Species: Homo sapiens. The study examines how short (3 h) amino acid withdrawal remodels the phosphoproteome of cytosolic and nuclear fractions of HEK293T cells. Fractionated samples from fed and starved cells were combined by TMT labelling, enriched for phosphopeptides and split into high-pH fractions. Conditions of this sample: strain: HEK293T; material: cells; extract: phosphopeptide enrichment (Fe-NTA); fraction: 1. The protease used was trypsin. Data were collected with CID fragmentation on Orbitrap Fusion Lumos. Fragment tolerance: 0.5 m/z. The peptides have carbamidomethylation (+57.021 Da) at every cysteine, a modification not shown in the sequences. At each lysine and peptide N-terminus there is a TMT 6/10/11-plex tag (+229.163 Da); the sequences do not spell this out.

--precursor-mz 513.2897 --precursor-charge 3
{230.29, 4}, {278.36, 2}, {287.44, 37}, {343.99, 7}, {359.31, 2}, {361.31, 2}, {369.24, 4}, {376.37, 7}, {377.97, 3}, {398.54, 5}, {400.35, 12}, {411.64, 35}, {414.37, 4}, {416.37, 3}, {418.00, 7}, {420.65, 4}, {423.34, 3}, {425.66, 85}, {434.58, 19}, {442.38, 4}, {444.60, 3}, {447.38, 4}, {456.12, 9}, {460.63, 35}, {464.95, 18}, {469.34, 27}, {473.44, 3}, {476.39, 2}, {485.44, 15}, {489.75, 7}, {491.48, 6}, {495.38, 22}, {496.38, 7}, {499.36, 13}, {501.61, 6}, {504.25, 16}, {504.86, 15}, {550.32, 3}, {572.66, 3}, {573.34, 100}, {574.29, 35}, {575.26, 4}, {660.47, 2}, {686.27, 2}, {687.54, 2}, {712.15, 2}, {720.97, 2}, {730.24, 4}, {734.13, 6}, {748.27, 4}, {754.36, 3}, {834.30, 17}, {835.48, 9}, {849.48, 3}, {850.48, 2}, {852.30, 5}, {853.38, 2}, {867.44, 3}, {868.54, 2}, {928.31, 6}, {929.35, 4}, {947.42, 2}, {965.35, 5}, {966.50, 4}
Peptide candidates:
1) ALS[Phospho]LGTIPSLTR | 85%
Elemental formula: C62[13C]4H118N16[15N]O22P; Monoisotopic mass: 1536.8479 Da; Precursor mass error: -0.4 ppm; Protein match: Transmembrane protein 201 (TMEM201, Q5SNT2); Organism: Homo sapiens
Peak annotations: y5^2+ at 287.44 | b2 at 414.37 | b7-98^2+ at 434.58 | y4 at 476.39 | y5 at 573.34 | y5 isotope at 574.29 | y6 at 686.27 | b6-18 at 834.30 | b6-18 isotope at 835.48 | b6 at 852.30 | b6 isotope at 853.38